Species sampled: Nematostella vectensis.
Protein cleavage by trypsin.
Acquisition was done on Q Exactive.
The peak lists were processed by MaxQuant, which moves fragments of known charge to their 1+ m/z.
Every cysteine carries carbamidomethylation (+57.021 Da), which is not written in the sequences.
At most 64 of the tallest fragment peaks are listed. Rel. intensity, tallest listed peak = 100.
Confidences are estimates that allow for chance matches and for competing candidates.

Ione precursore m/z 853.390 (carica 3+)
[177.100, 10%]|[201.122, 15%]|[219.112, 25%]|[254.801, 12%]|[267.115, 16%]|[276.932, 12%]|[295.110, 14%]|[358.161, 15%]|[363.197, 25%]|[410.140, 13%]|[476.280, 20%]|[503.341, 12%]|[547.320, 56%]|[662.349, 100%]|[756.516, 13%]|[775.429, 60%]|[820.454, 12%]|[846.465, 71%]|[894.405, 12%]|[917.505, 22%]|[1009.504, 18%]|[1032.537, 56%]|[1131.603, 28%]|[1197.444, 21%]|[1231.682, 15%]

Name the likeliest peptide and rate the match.
YMDMSSTAFYMVVDAAIDAITSR
Certainty: secure, 99%

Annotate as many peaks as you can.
[(219.112, "int(AF)"), (267.115, "a2"), (295.110, "b2"), (363.197, "y3"), (410.140, "b3"), (476.280, "y4"), (547.320, "y5"), (662.349, "y6"), (775.429, "y7"), (846.465, "y8"), (917.505, "y9"), (1009.504, "y19++"), (1032.537, "y10"), (1131.603, "y11"), (1197.444, "b10")]

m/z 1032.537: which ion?
m/z: 1032.537 | Ion: y10 | Description: the last 10 residues (DAAIDAITSR), charge 1+

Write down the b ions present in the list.
b2, b3 and b10.

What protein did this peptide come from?
Uncharacterized protein (NEMVEDRAFT_v1g123713, A7SME5), residues 251 to 273.

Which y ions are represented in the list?
y3, y4, y5, y6, y7, y8, y9, y10, y11 and y19.